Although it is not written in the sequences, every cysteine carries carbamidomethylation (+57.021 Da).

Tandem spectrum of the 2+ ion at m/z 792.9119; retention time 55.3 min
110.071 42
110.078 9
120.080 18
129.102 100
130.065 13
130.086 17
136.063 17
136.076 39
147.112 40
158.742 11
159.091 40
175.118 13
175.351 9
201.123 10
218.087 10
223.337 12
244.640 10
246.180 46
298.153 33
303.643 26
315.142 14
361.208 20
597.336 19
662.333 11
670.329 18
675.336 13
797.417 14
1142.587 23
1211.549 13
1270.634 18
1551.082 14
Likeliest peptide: KWQTMIEAHVDVK, high, 99%
Modifications: none; Mass error: -2.4 ppm; Cleavages seen: 8 of 12; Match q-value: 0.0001; Protein: Small ribosomal subunit protein eS1 (RPS3A, P61247); Residues: 116-128; Species: Homo sapiens; Precursor neutral mass: 1583.809 Da; Order not fixed by the main ion series: K1-W2, T4-M5, E7-A8, H9-V10
Annotated peaks: imm. H at 110.071, y1-H2O at 129.102, y1-NH3 at 130.086, y1 at 147.112, imm. W at 159.091, y2 at 246.180, b2-NH3 at 298.153, y3 at 361.208, y5 at 597.336, b11++ at 670.329, b5 at 675.336, y7 at 797.417, y10 at 1142.587, y11 at 1270.634

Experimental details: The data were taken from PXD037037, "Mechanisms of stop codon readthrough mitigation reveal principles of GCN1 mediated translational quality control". Species in the dataset: Caenorhabditis elegans and Homo sapiens. Proteins were digested with trypsin. Spectra from Q Exactive HF, fragmentation method HCD.